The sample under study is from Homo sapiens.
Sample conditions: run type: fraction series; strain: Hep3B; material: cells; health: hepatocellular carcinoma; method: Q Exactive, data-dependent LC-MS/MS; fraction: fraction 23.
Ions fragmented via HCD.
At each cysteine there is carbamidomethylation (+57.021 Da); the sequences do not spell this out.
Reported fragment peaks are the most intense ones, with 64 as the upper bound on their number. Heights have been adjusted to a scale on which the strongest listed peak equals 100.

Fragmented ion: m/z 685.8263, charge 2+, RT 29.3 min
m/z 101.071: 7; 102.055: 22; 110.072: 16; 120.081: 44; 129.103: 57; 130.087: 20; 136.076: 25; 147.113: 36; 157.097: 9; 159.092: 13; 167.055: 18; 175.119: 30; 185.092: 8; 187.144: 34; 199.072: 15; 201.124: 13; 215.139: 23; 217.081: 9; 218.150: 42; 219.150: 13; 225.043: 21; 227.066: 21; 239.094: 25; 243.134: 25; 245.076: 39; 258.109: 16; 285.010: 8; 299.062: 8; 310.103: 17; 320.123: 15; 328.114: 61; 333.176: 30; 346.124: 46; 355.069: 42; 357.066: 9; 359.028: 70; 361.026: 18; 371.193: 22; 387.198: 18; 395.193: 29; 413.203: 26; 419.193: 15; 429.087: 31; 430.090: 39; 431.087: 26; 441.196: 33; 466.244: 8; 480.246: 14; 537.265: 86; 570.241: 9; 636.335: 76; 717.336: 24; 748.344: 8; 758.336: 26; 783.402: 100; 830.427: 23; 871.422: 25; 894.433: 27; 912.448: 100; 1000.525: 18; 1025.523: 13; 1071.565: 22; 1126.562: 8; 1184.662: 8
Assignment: EDTLEFVGFDAK
Assignment confidence: 0.99
Runners-up: none
Chemical formula: C62H91N13O22
Monoisotopic mass: 1369.6402 Da
Error: -1.5 ppm
From protein: Cullin-4B (CUL4B, Q13620)
Position in protein: 122-133
Species: Homo sapiens
Neutral mass: 1369.638 Da
Order not shown by the fragments: E1-D2
Ions assigned: y1 at 147.113; y2 at 218.150; y3 at 333.176; y4 at 480.246; y5 at 537.265; y6 at 636.335; y7 at 783.402; y8 at 912.448; y9 at 1025.523; y10 at 1126.562; b2 at 245.076; b3 at 346.124; y1-H2O at 129.103; y1-NH3 at 130.087; y2-NH3 at 201.124; y8-H2O at 894.433; b2-H2O at 227.066; b3-H2O at 328.114; b4-H2O at 441.196; b5-H2O at 570.241; a1 at 102.055; a2 at 217.081; int. VG at 157.097; int. TL-CO at 187.144; int. TL at 215.139; int. LE at 243.134; int. GFD at 320.123; int. VGFD at 419.193; imm. F at 120.081